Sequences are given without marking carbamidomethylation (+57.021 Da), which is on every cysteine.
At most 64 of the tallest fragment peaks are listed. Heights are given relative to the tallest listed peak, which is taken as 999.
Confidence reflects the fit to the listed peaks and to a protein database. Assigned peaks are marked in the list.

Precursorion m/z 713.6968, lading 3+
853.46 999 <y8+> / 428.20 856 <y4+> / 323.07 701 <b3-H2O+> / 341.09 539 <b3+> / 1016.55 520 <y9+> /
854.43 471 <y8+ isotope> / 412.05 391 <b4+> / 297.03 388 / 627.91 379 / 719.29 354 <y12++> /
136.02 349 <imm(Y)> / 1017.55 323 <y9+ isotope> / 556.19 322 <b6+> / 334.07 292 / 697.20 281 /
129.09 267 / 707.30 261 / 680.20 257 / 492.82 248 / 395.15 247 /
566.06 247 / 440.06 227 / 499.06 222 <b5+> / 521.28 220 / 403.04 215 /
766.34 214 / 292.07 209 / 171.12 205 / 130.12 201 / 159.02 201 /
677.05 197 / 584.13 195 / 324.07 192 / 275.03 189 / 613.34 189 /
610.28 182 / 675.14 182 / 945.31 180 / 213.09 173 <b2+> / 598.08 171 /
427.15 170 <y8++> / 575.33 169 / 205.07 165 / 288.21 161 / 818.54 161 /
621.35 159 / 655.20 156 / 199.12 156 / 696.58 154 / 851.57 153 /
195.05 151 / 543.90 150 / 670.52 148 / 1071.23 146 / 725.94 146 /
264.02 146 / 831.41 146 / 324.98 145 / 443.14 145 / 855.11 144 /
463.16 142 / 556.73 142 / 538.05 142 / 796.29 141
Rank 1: [Gln->pyro-Glu]-QTQASGFEYQYPTVKPALK (confidence 0.99)
Modifications: cyclisation to pyroglutamate on the N-terminus | Molecular formula: C99H147N23O30 | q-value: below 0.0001 | Source protein: NAD-dependent epimerase/dehydratase (Tery_3948, Q10XP8) | Protein positions: 284-302 | Protein's organism: Trichodesmium erythraeum | Observed mass: 2138.069 Da

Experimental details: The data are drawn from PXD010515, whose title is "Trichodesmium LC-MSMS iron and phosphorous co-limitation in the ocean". This sample is of Trichodesmium erythraeum IMS101 origin. Sample details: strain: IMS101. Digestion enzyme: trypsin. The spectra were recorded on Orbitrap Fusion. The fragment scans are low resolution (about ±0.5 m/z).